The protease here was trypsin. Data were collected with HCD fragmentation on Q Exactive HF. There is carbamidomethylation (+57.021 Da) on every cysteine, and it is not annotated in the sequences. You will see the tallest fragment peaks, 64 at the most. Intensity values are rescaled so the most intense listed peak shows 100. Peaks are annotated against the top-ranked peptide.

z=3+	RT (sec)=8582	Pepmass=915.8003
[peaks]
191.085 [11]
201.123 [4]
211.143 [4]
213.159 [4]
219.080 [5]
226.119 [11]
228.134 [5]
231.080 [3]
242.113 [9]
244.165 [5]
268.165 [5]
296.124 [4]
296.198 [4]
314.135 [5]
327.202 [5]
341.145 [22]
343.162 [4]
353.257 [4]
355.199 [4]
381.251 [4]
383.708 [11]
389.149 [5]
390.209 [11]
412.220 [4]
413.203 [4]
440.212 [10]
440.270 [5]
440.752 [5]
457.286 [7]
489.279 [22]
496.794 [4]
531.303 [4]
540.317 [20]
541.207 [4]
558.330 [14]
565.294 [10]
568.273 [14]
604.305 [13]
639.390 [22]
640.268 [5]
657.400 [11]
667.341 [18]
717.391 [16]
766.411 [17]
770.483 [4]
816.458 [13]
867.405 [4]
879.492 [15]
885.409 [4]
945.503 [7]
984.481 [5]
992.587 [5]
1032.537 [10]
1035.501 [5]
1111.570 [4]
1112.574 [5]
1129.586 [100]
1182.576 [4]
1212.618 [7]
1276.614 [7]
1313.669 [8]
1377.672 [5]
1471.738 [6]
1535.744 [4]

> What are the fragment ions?
y3 390.209
y4 489.279
y5 604.305
y6 717.391
y7 816.458
y8 945.503
y9 1032.537
y10 1129.586
y10^2+ 565.294
y11 1276.614
y12 1377.672
y14 1535.744
b2 219.080
b8 885.409
b9 984.481
y10-18 1111.570
y11-64 1212.618
y12-64 1313.669
y14-64 1471.738
b5-18 541.207
b6-18 640.268
b8-18 867.405
a2 191.085
int. LS 201.123
int. VL 213.159
int. PQ 226.119
int. VQ 228.134
int. PSE-18 296.124
int. PSE 314.135
int. VQV 327.202
int. PQD 341.145
int. QDV 343.162
int. PSEV 413.203
int. PQDV 440.212
int. PQDVQ 568.273
int. PQDVQV 667.341
y10-18 isotope 1112.574

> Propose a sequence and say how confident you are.
SMPQDVQVVLLSATM[+15.9949]PSEVLDVTNR
Confidence: very high, 99%

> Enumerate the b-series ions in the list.
b2, b8 and b9.

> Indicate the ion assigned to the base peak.
The ion observed at m/z 1129.586 is y10. It represents the last 10 residues (PSEVLDVTNR), charge 1+.

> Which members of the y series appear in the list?
y3, y4, y5, y6, y7, y8, y9, y10, y11, y12 and y14.

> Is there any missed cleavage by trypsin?
Zero.